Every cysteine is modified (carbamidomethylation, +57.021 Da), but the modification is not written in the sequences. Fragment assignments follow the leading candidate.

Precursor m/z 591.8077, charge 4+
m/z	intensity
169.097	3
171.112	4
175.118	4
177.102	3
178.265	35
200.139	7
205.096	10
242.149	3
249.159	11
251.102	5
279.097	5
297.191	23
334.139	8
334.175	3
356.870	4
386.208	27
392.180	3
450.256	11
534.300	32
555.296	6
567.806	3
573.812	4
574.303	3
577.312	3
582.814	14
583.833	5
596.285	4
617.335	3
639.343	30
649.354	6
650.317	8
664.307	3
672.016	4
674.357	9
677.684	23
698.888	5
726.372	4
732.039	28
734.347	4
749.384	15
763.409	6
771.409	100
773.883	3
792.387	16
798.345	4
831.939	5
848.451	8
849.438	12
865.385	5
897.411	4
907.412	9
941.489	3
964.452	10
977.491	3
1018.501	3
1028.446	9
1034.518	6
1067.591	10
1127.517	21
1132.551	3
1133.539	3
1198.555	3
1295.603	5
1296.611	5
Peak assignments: y8 at 771.41, y11^2+ at 534.30, y19^3+ at 639.34, y21^3+ at 732.04, y8^2+ at 386.21, y20^3+ at 677.68, int(PAK) at 297.19, y9^2+ at 450.26, y11 at 1067.59, y7 at 674.36, int(AK) at 200.14, y15^2+ at 763.41, y13^2+ at 649.35, int(YD) at 279.10, y16^2+ at 831.94, y12^2+ at 583.83, int(YD-CO) at 251.10, y14^2+ at 698.89, b2 at 171.11, y1 at 175.12, int(LYD) at 392.18, b11 at 1198.56, int(PA) at 169.10, b3 at 334.18, y6 at 617.34
Sequences that fit:
1. GLYDGPVHEVMVPAKPGSGVQAR	99%
Chemical formula: C104H166N30O31S | Calculated mass: 2363.2056 Da | Error: -1.6 ppm | Matched intensity: 56% | Cleavages seen: 14 of 22 | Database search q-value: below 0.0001 | Measured neutral mass: 2363.202 Da

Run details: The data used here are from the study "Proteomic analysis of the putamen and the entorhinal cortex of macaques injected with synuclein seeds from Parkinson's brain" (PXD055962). Conditions of this sample: organism: Papio (baboon). Proteins were proteolysed with trypsin. Acquired on Orbitrap Fusion Lumos with HCD.